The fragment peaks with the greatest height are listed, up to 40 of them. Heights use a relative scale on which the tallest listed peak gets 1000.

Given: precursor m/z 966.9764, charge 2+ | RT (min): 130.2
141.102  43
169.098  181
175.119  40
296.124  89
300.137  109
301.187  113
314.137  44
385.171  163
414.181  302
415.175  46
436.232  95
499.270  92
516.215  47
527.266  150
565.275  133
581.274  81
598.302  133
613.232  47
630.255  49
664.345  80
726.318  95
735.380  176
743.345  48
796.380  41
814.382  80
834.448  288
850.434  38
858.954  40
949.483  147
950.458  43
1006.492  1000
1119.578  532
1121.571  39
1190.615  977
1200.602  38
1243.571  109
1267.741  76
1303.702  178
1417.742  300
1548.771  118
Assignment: DTPAMNIAIGDVAVENFR
ID confidence: 0.99
Mods: none; Formula: C83H133N23O28S; Calculated monoisotopic mass: 1931.9411 Da; Cleavages seen: 15 of 17; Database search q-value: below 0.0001; Protein: Putative lipoprotein (Bd0296, Q6MR05); Neutral mass: 1931.938 Da
Fragment matches:
- 141.102: int(PA-CO)
- 169.098: int(PA)
- 175.119: y1
- 296.124: b3-H2O
- 300.137: int(PAM)
- 314.137: b3
- 385.171: b4
- 414.181: int(PAMN)
- 436.232: y3
- 516.215: b5
- 527.266: int(PAMNI)
- 565.275: y4
- 598.302: int(PAMNIA)
- 613.232: b6-NH3
- 630.255: b6
- 664.345: y5
- 726.318: b7-NH3
- 735.380: y6
- 743.345: b7
- 796.380: b8-H2O
- 814.382: b8
- 834.448: y7
- 850.434: y16-NH3 2+
- 858.954: y16 2+
- 949.483: y8
- 1006.492: y9
- 1119.578: y10
- 1190.615: y11
- 1303.702: y12
- 1417.742: y13
- 1548.771: y14

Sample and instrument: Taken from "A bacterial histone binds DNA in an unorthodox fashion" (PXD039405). Sample conditions: organism: Bdellovibrio bacteriovorus; material: cells; extract: whole cell extract; method: Q Exactive, HCD, 120 min gradient. Proteins were cut into peptides with trypsin. The peptide ions were fragmented by HCD.